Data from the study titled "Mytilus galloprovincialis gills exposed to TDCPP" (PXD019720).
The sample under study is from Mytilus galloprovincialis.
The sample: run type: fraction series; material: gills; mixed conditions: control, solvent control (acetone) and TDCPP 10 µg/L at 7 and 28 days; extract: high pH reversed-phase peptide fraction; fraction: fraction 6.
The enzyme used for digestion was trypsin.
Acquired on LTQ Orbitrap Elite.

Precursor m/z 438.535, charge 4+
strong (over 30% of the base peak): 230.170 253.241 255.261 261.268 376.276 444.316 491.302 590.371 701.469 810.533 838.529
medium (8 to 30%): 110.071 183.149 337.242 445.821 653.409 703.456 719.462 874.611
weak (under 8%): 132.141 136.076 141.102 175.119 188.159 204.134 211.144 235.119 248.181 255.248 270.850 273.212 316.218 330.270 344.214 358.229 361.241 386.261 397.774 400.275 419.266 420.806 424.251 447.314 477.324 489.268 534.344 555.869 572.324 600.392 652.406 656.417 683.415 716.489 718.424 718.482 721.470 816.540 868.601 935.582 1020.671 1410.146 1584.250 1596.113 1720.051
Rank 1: [+229.1629]-NK[+229.1629]HPIIVDK[+229.1629]
P(correct): 99%
Mods: a TMT 6/10/11-plex tag on the N-terminus, a TMT 6/10/11-plex tag on K2 and a TMT 6/10/11-plex tag on K9
Calculated mass: 1750.1074 Da
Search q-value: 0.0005
Species: Mytilus galloprovincialis
Residues whose order the peaks leave open: none
Identified fragments: 110.071 (imm(H)); 230.170 (cleaved tag); 316.218 (a1); 344.214 (b1); 376.276 (y1); 491.302 (y2); 590.371 (y3); 701.469 (b2); 703.456 (y4); 810.533 (a3); 816.540 (y5); 838.529 (b3); 935.582 (b4)